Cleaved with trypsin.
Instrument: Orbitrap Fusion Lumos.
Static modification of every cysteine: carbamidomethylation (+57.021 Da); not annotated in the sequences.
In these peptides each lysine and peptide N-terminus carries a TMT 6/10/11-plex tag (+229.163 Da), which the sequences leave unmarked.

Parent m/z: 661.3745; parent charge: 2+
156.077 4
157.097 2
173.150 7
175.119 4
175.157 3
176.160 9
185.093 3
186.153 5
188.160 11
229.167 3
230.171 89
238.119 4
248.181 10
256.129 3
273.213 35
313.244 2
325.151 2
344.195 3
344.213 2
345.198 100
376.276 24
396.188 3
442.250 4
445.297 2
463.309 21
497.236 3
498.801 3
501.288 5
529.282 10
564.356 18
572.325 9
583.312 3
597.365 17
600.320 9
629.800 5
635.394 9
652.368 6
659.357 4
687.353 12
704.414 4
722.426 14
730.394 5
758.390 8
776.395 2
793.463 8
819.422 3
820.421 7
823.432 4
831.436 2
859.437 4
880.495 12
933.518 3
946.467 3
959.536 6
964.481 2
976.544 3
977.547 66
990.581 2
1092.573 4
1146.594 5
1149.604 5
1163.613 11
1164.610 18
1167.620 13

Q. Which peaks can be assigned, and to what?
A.
- y1, 376.276
- y2, 463.309
- y3, 564.356
- y4, 635.394
- y5, 722.426
- y6, 793.463
- y7, 880.495
- y8, 977.547
- b1, 345.198
- b2, 442.250
- b3, 529.282
- b4, 600.320
- b5, 687.353
- b6, 758.390
- b7, 859.437
- b8, 946.467
- y2-H2O, 445.297
- y5-H2O, 704.414
- y8-H2O, 959.536
- a3, 501.288
- a4, 572.325
- a5, 659.357
- a6, 730.394
- a7, 831.436
- precursor-H2O^2, 652.368
- PS-CO internal, 157.097
- PS internal, 185.093
- PSA-H2O internal, 238.119
- PSA internal, 256.129
- cleaved tag, 230.171

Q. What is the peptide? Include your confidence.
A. DPSASATSK
Confidence in the match: 99%

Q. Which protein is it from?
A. Matrin-3 (Matr3, Q8K310), residues 702 to 710; the same sequence is also encoded elsewhere (other genes: 1).

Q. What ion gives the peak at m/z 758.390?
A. m/z 758.390 = b6; the first 6 residues (DPSASA), charge 1+.